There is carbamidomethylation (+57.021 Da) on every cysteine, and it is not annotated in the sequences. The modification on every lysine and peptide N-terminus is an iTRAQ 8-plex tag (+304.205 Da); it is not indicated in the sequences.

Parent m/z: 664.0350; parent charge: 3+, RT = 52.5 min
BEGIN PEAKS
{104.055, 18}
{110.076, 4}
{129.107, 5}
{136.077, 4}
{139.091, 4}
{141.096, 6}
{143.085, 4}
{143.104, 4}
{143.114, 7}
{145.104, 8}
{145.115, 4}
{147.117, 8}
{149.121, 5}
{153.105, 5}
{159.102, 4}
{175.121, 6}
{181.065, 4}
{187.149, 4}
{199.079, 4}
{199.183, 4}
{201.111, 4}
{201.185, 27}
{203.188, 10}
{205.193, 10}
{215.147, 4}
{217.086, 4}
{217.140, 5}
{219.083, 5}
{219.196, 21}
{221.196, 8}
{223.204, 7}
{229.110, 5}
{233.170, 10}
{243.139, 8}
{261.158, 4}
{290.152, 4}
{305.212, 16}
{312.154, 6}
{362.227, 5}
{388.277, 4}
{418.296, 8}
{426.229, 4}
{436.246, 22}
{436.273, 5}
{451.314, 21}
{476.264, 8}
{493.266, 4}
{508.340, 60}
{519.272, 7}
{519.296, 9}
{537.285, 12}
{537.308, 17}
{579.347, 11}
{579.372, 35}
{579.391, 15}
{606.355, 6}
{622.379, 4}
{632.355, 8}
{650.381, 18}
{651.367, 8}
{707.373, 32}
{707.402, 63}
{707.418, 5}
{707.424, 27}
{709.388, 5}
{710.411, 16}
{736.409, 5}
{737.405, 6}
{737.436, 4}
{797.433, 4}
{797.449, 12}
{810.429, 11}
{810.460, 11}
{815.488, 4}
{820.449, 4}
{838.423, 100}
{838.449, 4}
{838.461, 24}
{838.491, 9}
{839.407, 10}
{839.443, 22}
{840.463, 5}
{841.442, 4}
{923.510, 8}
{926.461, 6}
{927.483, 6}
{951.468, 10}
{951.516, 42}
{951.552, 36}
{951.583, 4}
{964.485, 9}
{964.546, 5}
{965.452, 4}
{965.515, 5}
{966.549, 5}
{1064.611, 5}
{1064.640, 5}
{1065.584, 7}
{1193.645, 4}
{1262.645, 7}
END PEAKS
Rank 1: MTIGMLIESMAGK
Conf.: near certain, 99%
Calculated monoisotopic mass: 1989.0922 Da; Protein: DNA-directed RNA polymerase subunit beta (POLR1B, A0ABI7Z7W0); Location: 924-936; Protein's organism: Felis catus; Residues whose order the peaks leave open: none
Fragment matches: 104.06 = imm(M), 305.21 = whole tag, 436.25 = b1, 451.31 = y1, 508.34 = y2, 519.30 = b2-H2O, 537.31 = b2, 579.37 = y3, 622.38 = a3, 650.38 = b3, 707.40 = b4, 710.41 = y4, 797.45 = y5, 820.45 = b5-H2O, 838.45 = b5, 951.52 = b6, 1064.61 = b7, 1193.65 = b8

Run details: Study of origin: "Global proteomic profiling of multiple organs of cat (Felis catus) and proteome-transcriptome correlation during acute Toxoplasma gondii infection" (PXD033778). Sample organism: Felis catus. Sample details: time: 7 days post-infection. Digestion protease: trypsin. The spectra were recorded on TripleTOF 5600.